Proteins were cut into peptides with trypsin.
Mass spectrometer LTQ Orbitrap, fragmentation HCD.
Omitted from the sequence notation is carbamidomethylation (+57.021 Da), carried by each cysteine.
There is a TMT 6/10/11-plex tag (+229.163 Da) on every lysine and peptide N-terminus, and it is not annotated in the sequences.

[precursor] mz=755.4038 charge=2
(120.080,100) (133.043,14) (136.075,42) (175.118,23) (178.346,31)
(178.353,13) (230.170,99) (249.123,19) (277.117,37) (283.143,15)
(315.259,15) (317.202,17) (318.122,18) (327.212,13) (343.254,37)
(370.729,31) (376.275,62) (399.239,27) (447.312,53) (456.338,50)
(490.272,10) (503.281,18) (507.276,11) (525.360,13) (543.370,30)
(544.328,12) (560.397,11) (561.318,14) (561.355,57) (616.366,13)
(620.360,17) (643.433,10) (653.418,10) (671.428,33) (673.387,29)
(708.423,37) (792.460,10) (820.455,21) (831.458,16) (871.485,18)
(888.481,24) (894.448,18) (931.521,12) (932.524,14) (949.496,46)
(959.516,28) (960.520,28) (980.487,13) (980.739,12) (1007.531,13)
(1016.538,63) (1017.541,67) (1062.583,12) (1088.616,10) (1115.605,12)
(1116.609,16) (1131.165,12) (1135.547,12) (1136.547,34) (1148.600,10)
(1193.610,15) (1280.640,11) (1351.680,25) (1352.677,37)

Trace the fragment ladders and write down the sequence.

Neutral precursor mass: 1508.793 Da, from m/z 755.4038 at charge 2+.

y-ion ladder, read starting at the C-terminus, from H2O plus a proton (19.018):
y1 175.118: +156.100 = R
y(n) 561.318: +386.200 = an unassigned stretch
y(n) 894.448: +333.130 = a gap, perhaps F + W, or M(+15.99) + W
y(n) 1007.531: +113.083 = L/I
y(n) 1193.610: +186.079 = W
Final y -> MH+: 316.19 = S with the terminal +229.16

We read the b series from the N-terminus, starting from a proton (1.007):
b1 317.202: +316.195 = S with the terminal +229.16
b2 503.281: +186.079 = W
b3 616.366: +113.085 = L/I
b4 673.387: +57.021 = G
b5 820.455: +147.068 = F
b6 949.496: +129.041 = E
b7 1062.583: +113.087 = L/I
End of the b ladder to MH+ - H2O: 429.21 = an unassigned stretch

Between the cleavages of b 1062.583 and y 175.118, by the precursor mass: 273.11 = a gap, perhaps C(+57.02) + L/I, or S + W

Putting the steps together: SWLGFEL[273.11]R. This is not a full sequence. I and L are not distinguished.

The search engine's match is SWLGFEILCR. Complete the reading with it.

The gap of 273.11 is LC(cam), calculated 273.115.
Whole peptide: calculated 1508.801 Da, measured 1508.793.

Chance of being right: 0.99
Peak labels: 120.080 -> F immonium, 133.043 -> C(cam) immonium, 175.118 -> y1+, 230.170 -> whole tag, 317.202 -> b1+, 318.122 -> y2-NH3+, 503.281 -> b2+, 561.318 -> y4+, 616.366 -> b3+, 673.387 -> b4+, 792.460 -> a5+, 820.455 -> b5+, 894.448 -> y7+, 949.496 -> b6+, 1007.531 -> y8+, 1062.583 -> b7+, 1193.610 -> y9+